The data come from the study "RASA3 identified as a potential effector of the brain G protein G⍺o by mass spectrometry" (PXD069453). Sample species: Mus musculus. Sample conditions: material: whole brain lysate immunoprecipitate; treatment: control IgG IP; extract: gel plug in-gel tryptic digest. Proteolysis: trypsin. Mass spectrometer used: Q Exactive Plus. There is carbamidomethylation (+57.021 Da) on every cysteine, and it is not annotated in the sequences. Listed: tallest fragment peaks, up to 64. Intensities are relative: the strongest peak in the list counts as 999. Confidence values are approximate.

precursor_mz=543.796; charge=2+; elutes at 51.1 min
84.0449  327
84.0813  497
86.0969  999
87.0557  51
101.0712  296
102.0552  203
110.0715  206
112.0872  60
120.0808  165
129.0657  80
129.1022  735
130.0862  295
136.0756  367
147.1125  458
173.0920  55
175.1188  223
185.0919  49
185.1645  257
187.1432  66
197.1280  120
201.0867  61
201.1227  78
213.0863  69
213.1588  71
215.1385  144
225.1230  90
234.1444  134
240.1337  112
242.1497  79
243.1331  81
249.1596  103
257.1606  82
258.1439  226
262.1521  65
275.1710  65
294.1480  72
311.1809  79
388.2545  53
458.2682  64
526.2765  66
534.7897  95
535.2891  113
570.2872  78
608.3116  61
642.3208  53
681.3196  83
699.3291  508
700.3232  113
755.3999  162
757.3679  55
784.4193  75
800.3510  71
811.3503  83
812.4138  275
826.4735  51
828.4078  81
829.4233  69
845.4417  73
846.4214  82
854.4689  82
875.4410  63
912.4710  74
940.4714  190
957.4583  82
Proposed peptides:
#1 [+42.0106]-ERELELQK	25%
#2 other	75%
Precursor neutral mass: 1085.577 Da
Ions assigned: 84.0449 imm. E-18; 84.0813 imm. K-17; 86.0969 imm. L/I; 101.0712 imm. Q; 102.0552 imm. E; 112.0872 imm. R-17; 129.1022 y1-18; 130.0862 y1-17; 147.1125 y1; 257.1606 y2-18; 258.1439 y2-17; 275.1710 y2; 388.2545 y3; 458.2682 y7^2; 534.7897 p-18^2; 535.2891 p-18^2 isotope; 570.2872 b4; 681.3196 b5-18; 699.3291 b5; 784.4193 a6; 812.4138 b6; 912.4710 a7; 940.4714 b7